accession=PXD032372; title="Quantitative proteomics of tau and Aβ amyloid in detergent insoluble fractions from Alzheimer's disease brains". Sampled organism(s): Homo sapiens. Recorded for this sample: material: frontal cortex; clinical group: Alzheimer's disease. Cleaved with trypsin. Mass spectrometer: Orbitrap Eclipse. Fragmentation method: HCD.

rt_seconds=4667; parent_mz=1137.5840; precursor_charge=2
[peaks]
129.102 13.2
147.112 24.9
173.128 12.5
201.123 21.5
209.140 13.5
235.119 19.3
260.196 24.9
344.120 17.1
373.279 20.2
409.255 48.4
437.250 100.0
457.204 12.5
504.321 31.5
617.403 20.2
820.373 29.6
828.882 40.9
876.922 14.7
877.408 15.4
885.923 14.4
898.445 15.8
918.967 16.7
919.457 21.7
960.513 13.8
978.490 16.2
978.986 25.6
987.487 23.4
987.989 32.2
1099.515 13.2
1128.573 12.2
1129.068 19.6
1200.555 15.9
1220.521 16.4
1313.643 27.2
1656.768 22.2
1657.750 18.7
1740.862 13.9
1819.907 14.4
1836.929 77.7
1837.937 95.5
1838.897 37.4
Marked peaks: 147.112 [y1]; 260.196 [y2]; 919.457 [y15++]; 437.250 [b4]; 129.102 [y1-H2O]; 1819.907 [y15-H2O]; 209.140 [a2]; 409.255 [a4]; 1128.573 [parent-H2O++]; 1129.068 [parent-NH3++]
First choice: VHSIEYENETLNLENTKLK
Estimated confidence: about even